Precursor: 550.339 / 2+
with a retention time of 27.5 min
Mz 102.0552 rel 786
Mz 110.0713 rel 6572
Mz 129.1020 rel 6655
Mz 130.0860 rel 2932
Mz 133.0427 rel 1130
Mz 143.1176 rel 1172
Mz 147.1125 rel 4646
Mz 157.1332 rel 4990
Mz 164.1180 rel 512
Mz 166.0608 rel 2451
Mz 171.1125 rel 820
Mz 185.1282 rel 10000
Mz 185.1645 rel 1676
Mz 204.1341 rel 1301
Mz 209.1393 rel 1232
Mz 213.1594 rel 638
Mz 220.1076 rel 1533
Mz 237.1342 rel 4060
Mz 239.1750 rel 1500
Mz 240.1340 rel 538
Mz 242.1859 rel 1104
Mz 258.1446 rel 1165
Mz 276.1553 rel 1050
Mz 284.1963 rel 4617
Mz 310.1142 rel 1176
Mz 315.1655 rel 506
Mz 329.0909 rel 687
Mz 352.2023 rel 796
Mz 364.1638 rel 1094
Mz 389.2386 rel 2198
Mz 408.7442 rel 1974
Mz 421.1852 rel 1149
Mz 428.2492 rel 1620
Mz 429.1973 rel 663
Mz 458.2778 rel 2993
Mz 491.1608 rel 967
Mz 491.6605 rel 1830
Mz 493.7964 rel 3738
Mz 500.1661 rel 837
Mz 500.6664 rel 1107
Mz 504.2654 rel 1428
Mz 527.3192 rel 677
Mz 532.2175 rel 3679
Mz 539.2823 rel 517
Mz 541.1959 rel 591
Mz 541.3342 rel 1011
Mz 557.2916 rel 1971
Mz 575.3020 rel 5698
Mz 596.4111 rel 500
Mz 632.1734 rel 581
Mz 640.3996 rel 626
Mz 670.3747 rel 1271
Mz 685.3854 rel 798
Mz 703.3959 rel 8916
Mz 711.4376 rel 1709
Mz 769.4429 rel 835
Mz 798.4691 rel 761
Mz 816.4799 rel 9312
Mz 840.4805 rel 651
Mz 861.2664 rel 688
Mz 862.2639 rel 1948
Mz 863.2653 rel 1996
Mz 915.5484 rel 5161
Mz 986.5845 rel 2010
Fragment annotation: [(147.1125, "y1"), (276.1553, "y2"), (389.2386, "y3"), (504.2654, "y4"), (575.3020, "y5"), (703.3959, "y6"), (352.2023, "y6²⁺"), (816.4799, "y7"), (408.7442, "y7²⁺"), (915.5484, "y8"), (458.2778, "y8²⁺"), (986.5845, "y9"), (493.7964, "y9²⁺"), (185.1282, "b2"), (284.1963, "b3"), (596.4111, "b6"), (711.4376, "b7"), (129.1020, "y1-H2O"), (130.0860, "y1-NH3"), (258.1446, "y2-H2O"), (557.2916, "y5-H2O"), (685.3854, "y6-H2O"), (798.4691, "y7-H2O"), (157.1332, "a2"), (541.3342, "parent-H2O²⁺"), (143.1176, "internal AV-CO"), (171.1125, "internal AV"), (185.1645, "internal VL-CO"), (213.1594, "internal VL"), (242.1859, "internal LK"), (315.1655, "internal KAD"), (428.2492, "internal LKAD"), (429.1973, "internal ADLE"), (102.0552, "imm E")]
Peptide call: LAVLKADLEK [99%]
Formula: C50H90N12O15
Theoretical neutral mass: 1098.6649 Da
Organism: Homo sapiens
Neutral mass: 1098.663 Da
Residues the ladder does not order: none

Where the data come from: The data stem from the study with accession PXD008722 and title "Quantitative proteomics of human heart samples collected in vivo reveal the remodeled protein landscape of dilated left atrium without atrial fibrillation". The sample was taken from Homo sapiens. Conditions of this sample: material: right atrium biopsy; clinical group: mitral valve regurgitation; fraction: 3. The protease here was trypsin. Tandem mass spectra were obtained on Q Exactive by means of HCD fragmentation.